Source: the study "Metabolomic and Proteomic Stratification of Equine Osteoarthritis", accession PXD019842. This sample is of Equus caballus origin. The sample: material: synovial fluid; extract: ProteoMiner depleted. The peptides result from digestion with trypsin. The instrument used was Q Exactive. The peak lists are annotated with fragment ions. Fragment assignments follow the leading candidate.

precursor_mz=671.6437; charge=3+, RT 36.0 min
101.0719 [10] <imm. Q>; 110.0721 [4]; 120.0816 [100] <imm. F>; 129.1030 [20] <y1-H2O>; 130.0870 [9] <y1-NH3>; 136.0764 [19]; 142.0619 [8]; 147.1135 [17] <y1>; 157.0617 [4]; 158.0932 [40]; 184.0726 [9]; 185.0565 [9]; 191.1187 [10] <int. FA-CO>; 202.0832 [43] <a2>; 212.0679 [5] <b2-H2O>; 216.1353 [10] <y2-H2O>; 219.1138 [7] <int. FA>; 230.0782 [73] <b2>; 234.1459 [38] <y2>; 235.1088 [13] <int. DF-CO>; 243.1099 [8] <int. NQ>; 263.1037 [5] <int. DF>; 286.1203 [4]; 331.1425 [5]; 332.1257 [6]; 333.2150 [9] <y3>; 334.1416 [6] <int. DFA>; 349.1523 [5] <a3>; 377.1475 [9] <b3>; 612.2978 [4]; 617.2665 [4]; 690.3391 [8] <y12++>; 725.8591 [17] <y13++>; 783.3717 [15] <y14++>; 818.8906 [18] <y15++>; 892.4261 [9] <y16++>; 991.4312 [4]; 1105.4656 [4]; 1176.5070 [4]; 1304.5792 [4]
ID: (+57.02)-GDFADAGNRDNTFNQVSK
Probability: 35%
Close rivals: other [65%]
Measured neutral mass: 2011.909 Da